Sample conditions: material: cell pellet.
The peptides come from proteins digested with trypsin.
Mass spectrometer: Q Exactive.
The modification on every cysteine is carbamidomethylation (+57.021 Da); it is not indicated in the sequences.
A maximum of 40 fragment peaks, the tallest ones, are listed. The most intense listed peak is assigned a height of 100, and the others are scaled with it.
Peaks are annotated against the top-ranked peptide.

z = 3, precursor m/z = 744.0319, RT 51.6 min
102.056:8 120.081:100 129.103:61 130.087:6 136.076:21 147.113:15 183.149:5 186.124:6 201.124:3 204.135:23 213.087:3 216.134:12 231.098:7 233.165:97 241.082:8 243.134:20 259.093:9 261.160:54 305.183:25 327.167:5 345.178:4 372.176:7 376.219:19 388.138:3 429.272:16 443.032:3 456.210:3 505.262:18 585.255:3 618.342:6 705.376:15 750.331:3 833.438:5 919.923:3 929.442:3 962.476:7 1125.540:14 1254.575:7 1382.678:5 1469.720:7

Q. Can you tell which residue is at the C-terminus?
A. K (lysine).

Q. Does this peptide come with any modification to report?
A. None.

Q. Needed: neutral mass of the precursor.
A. Neutral mass: 2229.074 Da; formula: (m/z − 1.00728) × 3.

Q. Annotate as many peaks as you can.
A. 102.056 imm(E), 120.081 imm(F), 129.103 y1-H2O, 130.087 y1-NH3, 136.076 imm(Y), 147.113 y1, 186.124 y2-H2O, 201.124 internal-SL, 204.135 y2, 216.134 internal-SK, 231.098 internal-EE-CO, 233.165 a2, 241.082 internal-EE-H2O, 243.134 internal-IE, 259.093 internal-EE, 261.160 b2, 305.183 y3, 327.167 internal-ESK-H2O, 345.178 internal-ESK, 372.176 internal-IEE, 376.219 y4, 388.138 internal-EEE, 505.262 y5, 618.342 y6, 705.376 y7, 833.438 y8, 919.923 y16-H2O++, 962.476 y9, 1125.540 y10, 1254.575 y11, 1382.678 y12, 1469.720 y13

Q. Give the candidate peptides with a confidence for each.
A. IFIEEESKEYEQSLEATGK
Probability: 99%

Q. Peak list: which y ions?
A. y1, y2, y3, y4, y5, y6, y7, y8, y9, y10, y11, y12 and y13.

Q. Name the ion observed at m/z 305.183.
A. m/z 305.183, ion y3, the last 3 residues (TGK), charge 1+.

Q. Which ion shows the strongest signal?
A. The peak at m/z 120.081 is assigned to imm(F), which represents the immonium ion of phenylalanine.

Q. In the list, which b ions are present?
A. b2.